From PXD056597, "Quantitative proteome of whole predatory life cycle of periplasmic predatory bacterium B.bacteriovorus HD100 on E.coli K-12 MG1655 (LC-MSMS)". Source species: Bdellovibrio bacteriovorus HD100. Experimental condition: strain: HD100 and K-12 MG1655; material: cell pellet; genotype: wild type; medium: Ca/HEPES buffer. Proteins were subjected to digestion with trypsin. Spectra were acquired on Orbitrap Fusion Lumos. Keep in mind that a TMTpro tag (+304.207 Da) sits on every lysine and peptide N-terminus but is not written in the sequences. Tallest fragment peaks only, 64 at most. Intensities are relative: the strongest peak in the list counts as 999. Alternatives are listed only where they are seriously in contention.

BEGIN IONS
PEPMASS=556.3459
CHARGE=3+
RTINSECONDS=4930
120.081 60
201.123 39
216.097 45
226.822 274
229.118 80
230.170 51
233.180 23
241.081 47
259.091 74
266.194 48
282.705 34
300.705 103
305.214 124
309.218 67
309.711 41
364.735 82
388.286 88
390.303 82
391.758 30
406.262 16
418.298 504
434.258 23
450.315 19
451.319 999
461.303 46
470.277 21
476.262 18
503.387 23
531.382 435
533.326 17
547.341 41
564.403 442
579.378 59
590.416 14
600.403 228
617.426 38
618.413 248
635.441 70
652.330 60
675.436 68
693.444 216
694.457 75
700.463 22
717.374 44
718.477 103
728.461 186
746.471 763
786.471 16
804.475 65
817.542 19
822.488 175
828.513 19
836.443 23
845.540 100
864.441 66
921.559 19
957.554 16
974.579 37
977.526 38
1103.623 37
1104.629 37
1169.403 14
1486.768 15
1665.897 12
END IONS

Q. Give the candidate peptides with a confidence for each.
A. LLSQVEELK - 0.99

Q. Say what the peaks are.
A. 201.123 [internal LS] | 216.097 [internal SQ] | 229.118 [internal VE] | 241.081 [internal EE-H2O] | 259.091 [internal EE] | 282.705 [y2++] | 305.214 [tag ion] | 390.303 [a1] | 418.298 [b1] | 451.319 [y1] | 503.387 [a2] | 531.382 [b2] | 564.403 [y2] | 590.416 [a3] | 600.403 [b3-H2O] | 618.413 [b3] | 675.436 [y3-H2O] | 693.444 [y3] | 718.477 [a4] | 728.461 [b4-H2O] | 746.471 [b4] | 804.475 [y4-H2O] | 817.542 [a5] | 822.488 [y4] | 828.513 [b5-NH3] | 845.540 [b5] | 921.559 [y5] | 957.554 [b6-NH3] | 974.579 [b6] | 1103.623 [b7] | 1104.629 [b7 isotope]

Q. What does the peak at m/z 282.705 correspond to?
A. The signal at m/z 282.705 is annotated y2++: the last 2 residues (LK), charge 2+.

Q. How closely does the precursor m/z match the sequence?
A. The m/z should be 556.3460 in theory, so the error is -0.2 ppm.

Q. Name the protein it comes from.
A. histidine kinase (Bd3359, Q6MI20), residues 390 to 398.

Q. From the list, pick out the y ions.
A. y1, y2, y3, y4 and y5.